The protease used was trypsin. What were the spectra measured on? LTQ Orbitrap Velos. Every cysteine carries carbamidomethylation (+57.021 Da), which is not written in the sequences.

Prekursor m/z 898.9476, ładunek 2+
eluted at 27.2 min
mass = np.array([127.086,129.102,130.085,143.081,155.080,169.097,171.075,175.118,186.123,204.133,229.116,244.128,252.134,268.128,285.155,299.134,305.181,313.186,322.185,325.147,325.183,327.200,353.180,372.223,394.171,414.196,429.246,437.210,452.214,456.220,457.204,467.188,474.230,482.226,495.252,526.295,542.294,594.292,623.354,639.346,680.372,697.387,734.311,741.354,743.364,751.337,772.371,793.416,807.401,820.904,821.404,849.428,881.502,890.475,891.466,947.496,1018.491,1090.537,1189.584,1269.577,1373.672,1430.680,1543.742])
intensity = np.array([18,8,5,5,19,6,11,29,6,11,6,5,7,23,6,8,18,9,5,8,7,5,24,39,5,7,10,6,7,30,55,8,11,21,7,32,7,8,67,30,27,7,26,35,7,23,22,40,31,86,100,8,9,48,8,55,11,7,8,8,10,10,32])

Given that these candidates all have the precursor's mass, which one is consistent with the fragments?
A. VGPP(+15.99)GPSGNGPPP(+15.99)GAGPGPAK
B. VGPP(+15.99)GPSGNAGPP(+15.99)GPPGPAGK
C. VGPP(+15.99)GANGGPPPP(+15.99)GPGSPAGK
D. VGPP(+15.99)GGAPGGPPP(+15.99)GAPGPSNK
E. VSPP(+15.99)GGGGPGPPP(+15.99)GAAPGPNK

Select B (VGPP(+15.99)GPSGNAGPP(+15.99)GPPGPAGK).

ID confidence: very likely
Other contenders: VGPP(+15.99)GPSGNAGPPGPP(+15.99)GPAGK | long shot
Ion assignments (first sequence): 204.133 y2 | 372.223 y4 | 429.246 y5 | 526.295 y6 | 623.354 y7 | 680.372 y8 | 793.416 y9 | 890.475 y10 | 947.496 y11 | 1189.584 y14 | 1373.672 y16 | 1430.680 y17 | 1543.742 y18 | 772.371 y18++ | 820.904 y19++ | 849.428 y20++ | 130.085 y1-NH3 | 186.123 y2-H2O | 129.102 a2 | 127.086 internal GP-CO | 143.081 internal P(+15.99)G-CO | 155.080 internal GP | 169.097 internal PA | 171.075 internal P(+15.99)G | 252.134 internal GPP | 268.128 internal GPP(+15.99) | 299.134 internal GPSG | 325.147 internal GPP(+15.99)G | 452.214 internal PP(+15.99)GPS | 821.404 y19++ isotope